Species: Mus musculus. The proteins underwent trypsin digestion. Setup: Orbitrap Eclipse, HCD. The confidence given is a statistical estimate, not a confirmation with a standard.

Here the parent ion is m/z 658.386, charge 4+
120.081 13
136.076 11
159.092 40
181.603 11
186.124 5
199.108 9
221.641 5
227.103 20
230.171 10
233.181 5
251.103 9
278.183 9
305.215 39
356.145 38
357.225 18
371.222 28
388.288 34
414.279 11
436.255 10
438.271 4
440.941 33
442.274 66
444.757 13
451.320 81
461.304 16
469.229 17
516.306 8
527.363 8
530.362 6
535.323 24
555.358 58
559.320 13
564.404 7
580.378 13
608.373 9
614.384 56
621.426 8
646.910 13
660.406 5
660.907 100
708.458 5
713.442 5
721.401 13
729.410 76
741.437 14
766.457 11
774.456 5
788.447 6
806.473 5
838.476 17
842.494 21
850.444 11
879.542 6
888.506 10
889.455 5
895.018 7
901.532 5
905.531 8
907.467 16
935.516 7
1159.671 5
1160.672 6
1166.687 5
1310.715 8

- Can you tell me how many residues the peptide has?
  Peptide length = 13 residues.

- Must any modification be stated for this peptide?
  Yes, list a TMTpro tag on the N-terminus, a TMTpro tag on K5 and a TMTpro tag on K13.

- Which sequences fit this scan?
  1. (tmtpro)-HLWFK(tmtpro)PEELIDYK(tmtpro) | 99%

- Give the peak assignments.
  {"y1": 451.320, "y2": 614.384, "y3": 729.410, "y4": 842.494, "y8": 1310.715, "b1": 442.274, "b1++": 221.641, "b2": 555.358, "b2++": 278.183, "b3": 741.437, "b3++": 371.222, "b4": 888.506, "b4++": 444.757, "b5++": 660.907, "b5+++": 440.941, "b7+++": 516.306, "b8++": 838.476, "b8+++": 559.320, "b9++": 895.018, "a1": 414.279, "a2": 527.363, "a3": 713.442, "internal PE-CO": 199.108, "internal PE": 227.103, "internal PEE": 356.145, "internal PEEL": 469.229, "internal K(tmtpro)P": 530.362, "internal FK(tmtpro)": 580.378, "internal WFK(tmtpro)": 766.457, "internal K(tmtpro)PEE": 788.447, "internal FK(tmtpro)PE": 806.473, "internal LWFK(tmtpro)": 879.542, "Imm-F": 120.081, "Imm-Y": 136.076, "Imm-W": 159.092, "intact tag": 305.215}